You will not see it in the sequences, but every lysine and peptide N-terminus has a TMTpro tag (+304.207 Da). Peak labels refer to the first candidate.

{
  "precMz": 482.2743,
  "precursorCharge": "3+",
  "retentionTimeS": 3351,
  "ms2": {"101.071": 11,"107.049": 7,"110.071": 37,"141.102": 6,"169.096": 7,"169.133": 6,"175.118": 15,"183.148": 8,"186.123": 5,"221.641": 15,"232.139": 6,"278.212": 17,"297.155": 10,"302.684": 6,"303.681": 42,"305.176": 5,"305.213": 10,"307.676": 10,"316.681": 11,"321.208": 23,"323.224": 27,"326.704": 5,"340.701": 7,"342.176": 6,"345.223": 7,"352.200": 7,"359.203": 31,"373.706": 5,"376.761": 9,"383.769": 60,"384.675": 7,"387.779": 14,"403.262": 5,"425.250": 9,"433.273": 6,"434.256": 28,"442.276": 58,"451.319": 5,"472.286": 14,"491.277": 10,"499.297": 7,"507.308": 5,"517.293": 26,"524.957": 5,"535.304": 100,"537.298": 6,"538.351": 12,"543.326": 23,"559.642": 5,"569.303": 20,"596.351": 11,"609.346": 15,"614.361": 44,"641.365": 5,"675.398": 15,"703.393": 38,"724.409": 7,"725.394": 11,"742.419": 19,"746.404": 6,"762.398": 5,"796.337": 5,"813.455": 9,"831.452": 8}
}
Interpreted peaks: 175.118 [y1] | 232.139 [y2] | 345.223 [y3] | 442.276 [y4] | 221.641 [y4 2+] | 543.326 [y5] | 614.361 [y6] | 742.419 [y7] | 813.455 [y8] | 434.256 [b1] | 535.304 [b2] | 703.393 [b4] | 831.452 [b5] | 425.250 [y4-NH3] | 596.351 [y6-H2O] | 724.409 [y7-H2O] | 725.394 [y7-NH3] | 517.293 [b2-H2O] | 507.308 [a2] | 675.398 [a4] | 141.102 [internal-PA-CO] | 169.096 [internal-PA] | 297.155 [internal-PAQ] | 101.071 [immonium Q] | 305.213 [tag ion]
Candidate: ETPAQATPLGR (0.99)
PTMs: only the fixed ones
Formula: C56[13C]7H106N16[15N]2O20
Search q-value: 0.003
Precursor neutral mass: 1443.801 Da

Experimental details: Recorded for this sample: fraction: 1. Proteolytic enzyme: trypsin. The experiment used HCD for fragmentation.